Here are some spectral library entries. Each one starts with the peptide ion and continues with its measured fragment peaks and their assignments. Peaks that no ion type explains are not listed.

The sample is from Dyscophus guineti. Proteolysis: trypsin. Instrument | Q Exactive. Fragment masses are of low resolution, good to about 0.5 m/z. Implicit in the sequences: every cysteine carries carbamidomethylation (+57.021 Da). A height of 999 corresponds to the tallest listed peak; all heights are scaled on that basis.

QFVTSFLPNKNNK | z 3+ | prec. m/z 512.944
-----
357.64, Intensität 676 = y6++;
414.66, Intensität 257 = y7++;
487.75, Intensität 727 = y8++;
506.99, Intensität 399 = prec-H2O+++;
531.20, Intensität 584 = y9++;
581.75, Intensität 704 = y10++ or b10++;
631.21, Intensität 999 = y11++;
695.75, Intensität 370 = b12++;
714.45, Intensität 752 = y6+;
715.43, Intensität 234 = y6+ isotope
-----
Confidence: high

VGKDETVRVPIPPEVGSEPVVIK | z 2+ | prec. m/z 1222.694
-----
880.83, Intensität 266 = b17++;
927.49, Intensität 248 = y9+;
984.50, Intensität 358 = b9+;
1014.01, Intensität 240 = y19-H2O++;
1043.50, Intensität 172 = b20++;
1084.00, Intensität 263 = b21-H2O++;
1144.67, Intensität 530 = y21++;
1166.67, Intensität 287 = a11+;
1194.62, Intensität 999 = b11+;
1195.81, Intensität 175 = b11+ isotope;
1250.50, Intensität 236 = y12+;
1291.75, Intensität 210 = b12+;
1673.86, Intensität 277 = b16+;
1871.83, Intensität 186 = b18-H2O+;
1889.94, Intensität 516 = b18+;
1890.86, Intensität 304 = b18+ isotope
-----
Confidence: high